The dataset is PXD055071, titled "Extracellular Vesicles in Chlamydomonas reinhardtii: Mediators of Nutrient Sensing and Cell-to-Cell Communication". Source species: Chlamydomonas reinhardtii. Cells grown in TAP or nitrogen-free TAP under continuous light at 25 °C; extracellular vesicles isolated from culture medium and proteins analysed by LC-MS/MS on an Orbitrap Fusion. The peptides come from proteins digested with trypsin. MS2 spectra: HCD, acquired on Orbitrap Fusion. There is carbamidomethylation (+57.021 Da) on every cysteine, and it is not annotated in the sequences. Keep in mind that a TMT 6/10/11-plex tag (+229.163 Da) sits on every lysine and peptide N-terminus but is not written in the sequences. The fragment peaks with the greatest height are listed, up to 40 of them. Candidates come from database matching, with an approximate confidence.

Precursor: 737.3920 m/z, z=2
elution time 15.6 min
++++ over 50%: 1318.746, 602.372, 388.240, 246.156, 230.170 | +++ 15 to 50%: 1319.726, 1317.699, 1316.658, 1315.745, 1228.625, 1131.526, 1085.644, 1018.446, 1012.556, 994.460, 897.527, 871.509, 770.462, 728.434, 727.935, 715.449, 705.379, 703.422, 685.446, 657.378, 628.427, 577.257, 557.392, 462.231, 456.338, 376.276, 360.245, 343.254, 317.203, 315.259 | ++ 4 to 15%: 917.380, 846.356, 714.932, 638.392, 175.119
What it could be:
1) LITAGPDDTDAR	99%
Mass error: +1.4 ppm; Cleavages seen: 9 of 11; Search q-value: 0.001; Precursor neutral mass: 1472.769 Da; Residues the ladder does not order: P6-D7, T9-D10
Peak assignments: y2+ at 246.156, cleaved tag at 230.170, b10+ at 1228.625, b1+ at 343.254, y11+ at 1131.526, b2+ at 456.338, y10+ at 1018.446, b8+ at 1012.556, y4+ at 462.231, y5+ at 577.257, b5+ at 685.446, b3+ at 557.392, b4+ at 628.427, b7+ at 897.527, a1+ at 315.259, y8+ at 846.356, y1+ at 175.119